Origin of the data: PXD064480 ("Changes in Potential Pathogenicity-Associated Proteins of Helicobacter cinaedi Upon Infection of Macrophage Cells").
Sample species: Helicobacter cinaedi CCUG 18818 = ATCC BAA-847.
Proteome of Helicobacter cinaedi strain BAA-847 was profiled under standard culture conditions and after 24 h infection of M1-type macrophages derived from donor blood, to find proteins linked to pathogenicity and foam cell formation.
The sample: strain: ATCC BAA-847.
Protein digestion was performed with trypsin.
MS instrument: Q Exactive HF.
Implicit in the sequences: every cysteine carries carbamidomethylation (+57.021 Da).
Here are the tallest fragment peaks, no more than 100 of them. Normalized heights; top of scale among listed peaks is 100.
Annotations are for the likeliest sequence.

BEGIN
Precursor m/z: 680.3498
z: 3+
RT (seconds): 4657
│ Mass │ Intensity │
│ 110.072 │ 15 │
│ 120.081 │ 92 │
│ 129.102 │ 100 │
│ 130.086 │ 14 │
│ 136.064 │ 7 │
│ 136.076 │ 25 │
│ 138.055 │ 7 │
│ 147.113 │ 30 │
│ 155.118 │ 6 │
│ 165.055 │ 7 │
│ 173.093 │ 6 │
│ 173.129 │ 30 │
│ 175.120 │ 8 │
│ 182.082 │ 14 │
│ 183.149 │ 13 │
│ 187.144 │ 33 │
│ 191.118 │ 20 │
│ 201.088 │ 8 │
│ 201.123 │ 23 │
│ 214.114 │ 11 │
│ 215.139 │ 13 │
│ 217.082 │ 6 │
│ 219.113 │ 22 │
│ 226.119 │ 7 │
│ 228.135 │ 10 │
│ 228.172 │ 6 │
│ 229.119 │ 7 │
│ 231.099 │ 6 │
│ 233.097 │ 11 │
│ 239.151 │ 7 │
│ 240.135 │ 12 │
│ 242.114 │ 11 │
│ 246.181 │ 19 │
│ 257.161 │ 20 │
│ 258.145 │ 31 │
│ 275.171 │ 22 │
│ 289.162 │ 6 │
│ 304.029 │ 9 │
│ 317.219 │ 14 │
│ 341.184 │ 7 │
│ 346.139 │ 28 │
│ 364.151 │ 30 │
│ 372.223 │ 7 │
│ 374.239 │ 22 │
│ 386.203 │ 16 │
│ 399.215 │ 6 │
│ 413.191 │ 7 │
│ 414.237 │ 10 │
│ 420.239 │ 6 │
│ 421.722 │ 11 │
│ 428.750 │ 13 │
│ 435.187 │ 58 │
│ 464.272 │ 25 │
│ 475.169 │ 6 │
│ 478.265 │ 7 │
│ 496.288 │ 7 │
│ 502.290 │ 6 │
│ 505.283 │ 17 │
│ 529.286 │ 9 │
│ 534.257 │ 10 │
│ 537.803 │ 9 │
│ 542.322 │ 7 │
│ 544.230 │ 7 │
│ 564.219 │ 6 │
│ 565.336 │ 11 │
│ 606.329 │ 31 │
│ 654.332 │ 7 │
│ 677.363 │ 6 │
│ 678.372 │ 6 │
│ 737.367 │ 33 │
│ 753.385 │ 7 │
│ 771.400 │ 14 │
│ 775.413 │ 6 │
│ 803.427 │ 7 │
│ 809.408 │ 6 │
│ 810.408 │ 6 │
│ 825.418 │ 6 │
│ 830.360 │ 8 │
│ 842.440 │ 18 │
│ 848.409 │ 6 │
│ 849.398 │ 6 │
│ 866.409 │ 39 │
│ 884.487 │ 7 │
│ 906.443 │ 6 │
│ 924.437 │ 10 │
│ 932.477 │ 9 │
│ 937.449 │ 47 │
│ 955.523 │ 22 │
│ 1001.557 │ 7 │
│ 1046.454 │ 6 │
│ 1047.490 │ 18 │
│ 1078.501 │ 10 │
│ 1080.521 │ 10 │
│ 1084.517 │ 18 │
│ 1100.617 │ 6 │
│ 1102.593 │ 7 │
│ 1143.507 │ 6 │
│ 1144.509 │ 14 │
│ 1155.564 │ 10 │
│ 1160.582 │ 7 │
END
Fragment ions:
immonium F: 120.081
y1-H2O: 129.102
y1-NH3: 130.086
y1: 147.113
b2: 228.172
y2-H2O: 257.161
y2-NH3: 258.145
y2: 275.171
y3: 374.239
b8++: 386.203
b4: 414.237
b10++: 478.265
y4: 505.283
y9-NH3++: 534.257
b5: 542.322
y5: 606.329
y6: 737.367
b8-H2O: 753.385
b8: 771.400
y7-H2O: 848.409
y7-NH3: 849.398
y7: 866.409
b9: 884.487
y17++: 906.443
y8: 937.449
b10: 955.523
y9: 1084.517
b11: 1102.593
y10: 1155.564
Best match: KVADKGGDIAFAEMTMVQK
Est. probability: 0.99
Runners-up: none in contention
Monoisotopic mass: 2038.0227 Da
Error: +2.4 ppm
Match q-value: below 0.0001
Protein: Nitrogen fixation protein NifU (HCBAA847_0472, A0AAI8MLA6)